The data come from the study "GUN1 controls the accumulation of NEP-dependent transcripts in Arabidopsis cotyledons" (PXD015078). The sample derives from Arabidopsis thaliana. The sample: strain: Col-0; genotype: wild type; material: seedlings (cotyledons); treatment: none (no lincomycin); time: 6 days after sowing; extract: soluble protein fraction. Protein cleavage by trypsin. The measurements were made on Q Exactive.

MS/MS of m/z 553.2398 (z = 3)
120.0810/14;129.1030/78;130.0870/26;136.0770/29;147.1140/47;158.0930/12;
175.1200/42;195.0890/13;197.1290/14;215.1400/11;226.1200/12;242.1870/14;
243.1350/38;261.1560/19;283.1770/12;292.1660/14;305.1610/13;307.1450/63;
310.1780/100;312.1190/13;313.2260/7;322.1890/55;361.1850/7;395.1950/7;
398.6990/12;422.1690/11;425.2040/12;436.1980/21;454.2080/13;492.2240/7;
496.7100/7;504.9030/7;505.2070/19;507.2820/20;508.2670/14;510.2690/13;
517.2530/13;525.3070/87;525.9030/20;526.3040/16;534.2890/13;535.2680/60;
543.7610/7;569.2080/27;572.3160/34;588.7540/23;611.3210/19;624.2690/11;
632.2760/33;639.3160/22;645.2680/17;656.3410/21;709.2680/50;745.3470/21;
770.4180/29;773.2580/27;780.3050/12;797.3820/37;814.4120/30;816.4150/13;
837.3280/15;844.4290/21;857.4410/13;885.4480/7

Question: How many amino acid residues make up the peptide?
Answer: Its length is 14 residues.

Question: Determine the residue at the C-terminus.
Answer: Lysine, written K.

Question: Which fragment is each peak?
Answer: 147.1140: y1 +K | 307.1450: y2 +C[Carbamidomethyl] | 422.1690: y3 +D | 569.2080: y4 +M[Oxidation] | 773.2580: y6 +GM[Oxidation] | 656.3410: b5 | 814.4120: b7 +TG | 885.4480: b8 +A | 129.1030: y1-H2O | 130.0870: y1-NH3 | 505.2070: y4-CH4SO | 709.2680: y6-CH4SO | 780.3050: y7-CH4SO | 837.3280: y8-CH4SO | 510.2690: b4-NH3 | 639.3160: b5-NH3 | 797.3820: b7-NH3 | 398.6990: b7-H2O++

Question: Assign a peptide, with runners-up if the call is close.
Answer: QLREETGAGM[Oxidation]M[Oxidation]DC[Carbamidomethyl]K (99%)

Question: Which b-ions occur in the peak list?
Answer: b5, b7 and b8.